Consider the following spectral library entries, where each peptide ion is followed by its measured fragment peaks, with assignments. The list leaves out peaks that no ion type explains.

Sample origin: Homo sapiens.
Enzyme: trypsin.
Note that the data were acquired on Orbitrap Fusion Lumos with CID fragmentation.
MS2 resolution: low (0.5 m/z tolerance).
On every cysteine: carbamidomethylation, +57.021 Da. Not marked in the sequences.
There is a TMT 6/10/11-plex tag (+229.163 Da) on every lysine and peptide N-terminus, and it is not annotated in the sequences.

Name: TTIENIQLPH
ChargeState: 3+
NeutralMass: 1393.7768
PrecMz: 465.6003
156.01 | 23 = y1
235.13 | 24 = y2-H2O
253.14 | 94 = y2
304.42 | 82 = y5²⁺
337.94 | 137 = b4²⁺
361.46 | 176 = y6²⁺
366.23 | 294 = y3
394.99 | 189 = b5²⁺
426.09 | 115 = y7²⁺
432.34 | 73 = b2
451.54 | 1000 = b6²⁺
476.28 | 43 = y4-H2O
477.30 | 118 = y4-NH3
494.26 | 556 = y4
515.63 | 107 = b7²⁺
545.39 | 287 = b3
572.24 | 107 = b8²⁺
607.34 | 61 = y5
674.39 | 121 = b4
721.45 | 74 = y6
788.47 | 233 = b5
//
Confidence in the match: 99%

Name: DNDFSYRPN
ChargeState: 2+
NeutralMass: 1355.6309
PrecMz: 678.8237
230.19 | 25 = y2
345.17 | 28 = b1
564.31 | 206 = b7²⁺
574.34 | 295 = b3
670.31 | 1000 = precursor-H2O²⁺
721.40 | 23 = b4
766.40 | 77 = y6-NH3
783.46 | 204 = y6
784.43 | 20 = y6+i
808.39 | 30 = b5
971.46 | 26 = b6
1012.47 | 33 = y8
1110.56 | 48 = b7-NH3
1127.56 | 20 = b7
//
Confidence in the match: 99%